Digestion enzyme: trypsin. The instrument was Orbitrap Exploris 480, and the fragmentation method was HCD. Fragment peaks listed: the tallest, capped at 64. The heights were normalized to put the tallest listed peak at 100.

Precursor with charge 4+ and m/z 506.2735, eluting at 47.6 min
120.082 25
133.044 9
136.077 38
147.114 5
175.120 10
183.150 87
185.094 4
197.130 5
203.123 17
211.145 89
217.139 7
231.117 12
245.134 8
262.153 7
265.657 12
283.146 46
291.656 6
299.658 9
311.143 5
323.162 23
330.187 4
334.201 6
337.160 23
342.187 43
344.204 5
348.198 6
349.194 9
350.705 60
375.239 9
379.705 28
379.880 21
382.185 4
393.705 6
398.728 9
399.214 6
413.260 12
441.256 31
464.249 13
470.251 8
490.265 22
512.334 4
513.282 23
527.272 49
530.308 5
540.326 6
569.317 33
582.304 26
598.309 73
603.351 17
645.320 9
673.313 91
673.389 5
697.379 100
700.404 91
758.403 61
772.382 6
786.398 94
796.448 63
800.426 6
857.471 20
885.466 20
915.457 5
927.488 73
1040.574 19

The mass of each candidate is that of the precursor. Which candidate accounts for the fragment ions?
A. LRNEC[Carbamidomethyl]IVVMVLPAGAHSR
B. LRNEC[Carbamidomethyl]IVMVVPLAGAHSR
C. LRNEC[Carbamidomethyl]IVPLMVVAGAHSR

It's C: LRNEC[Carbamidomethyl]IVPLMVVAGAHSR. The counts of b and y ions that match are 15 for A, 15 for B and 22 for C.

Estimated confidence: very strong
Peak assignments: y1 +R 175.12, y2 +S 262.15, y3 +H 399.21, y4 +A 470.25, y5 +G 527.27, y6 +A 598.31, y6^2 299.66, y7 +V 697.38, y7^2 349.19, y8 +V 796.45, y8^2 398.73, y9 +M 927.49, y9^2 464.25, y10 +L 1040.57, y11^2 +P 569.32, y11^3 379.88, b4 513.28, b5 +C[Carbamidomethyl] 673.31, b5^2 337.16, b6 +I 786.40, b6^2 393.71, b7 +V 885.47, y3-17 382.19, a5 645.32, a6 758.40, a7 857.47, internal PL-28 183.15, internal VP 197.13, internal MV-28 203.12, internal PL 211.15, internal LM-28 217.14, internal MV 231.12, internal LM 245.13, internal MVV 330.19, internal PLM 342.19, internal LMV 344.20, internal VPLM 441.26, internal PLMVV 540.33, imm C(cam) 133.04